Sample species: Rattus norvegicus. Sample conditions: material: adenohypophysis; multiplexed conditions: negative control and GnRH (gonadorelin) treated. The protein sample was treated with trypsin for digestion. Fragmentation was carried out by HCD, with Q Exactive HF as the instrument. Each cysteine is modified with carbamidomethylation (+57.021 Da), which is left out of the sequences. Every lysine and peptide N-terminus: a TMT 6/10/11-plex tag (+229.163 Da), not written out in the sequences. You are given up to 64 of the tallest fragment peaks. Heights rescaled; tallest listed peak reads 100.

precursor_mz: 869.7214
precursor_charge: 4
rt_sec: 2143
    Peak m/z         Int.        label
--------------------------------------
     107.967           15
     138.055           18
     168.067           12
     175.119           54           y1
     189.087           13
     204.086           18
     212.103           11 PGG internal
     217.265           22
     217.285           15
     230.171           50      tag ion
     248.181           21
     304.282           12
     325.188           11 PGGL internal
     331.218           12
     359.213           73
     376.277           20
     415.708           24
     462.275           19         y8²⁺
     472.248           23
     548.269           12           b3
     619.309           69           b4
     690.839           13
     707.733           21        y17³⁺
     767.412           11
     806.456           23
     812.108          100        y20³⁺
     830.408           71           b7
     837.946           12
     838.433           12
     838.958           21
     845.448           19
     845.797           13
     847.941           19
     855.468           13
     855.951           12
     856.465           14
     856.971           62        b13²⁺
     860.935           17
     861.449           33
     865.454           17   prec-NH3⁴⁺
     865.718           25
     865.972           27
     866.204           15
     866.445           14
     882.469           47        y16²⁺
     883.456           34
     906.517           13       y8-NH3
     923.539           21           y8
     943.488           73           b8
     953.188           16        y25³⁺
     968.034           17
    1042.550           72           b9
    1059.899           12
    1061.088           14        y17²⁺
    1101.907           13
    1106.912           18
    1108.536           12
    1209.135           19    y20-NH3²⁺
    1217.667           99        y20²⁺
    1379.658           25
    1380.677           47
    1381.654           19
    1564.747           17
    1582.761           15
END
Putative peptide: ACSAPGGLVPSEKPPTMSQAQPSIPRPTR, 90%
Molecular formula: C144[13C]8H253N41[15N]2O45S2
Theoretical neutral mass: 3474.8481 Da
Error: +2.4 ppm
Cleavages seen: 9 of 28
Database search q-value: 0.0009
Protein match: C2CD2-like (C2cd2l, F7EUW3)
Location: 259-287
Species: Rattus norvegicus
Order not fixed by the main ion series: A1-S3, P5-G7, P10-E12, P14-Q21, P22-T28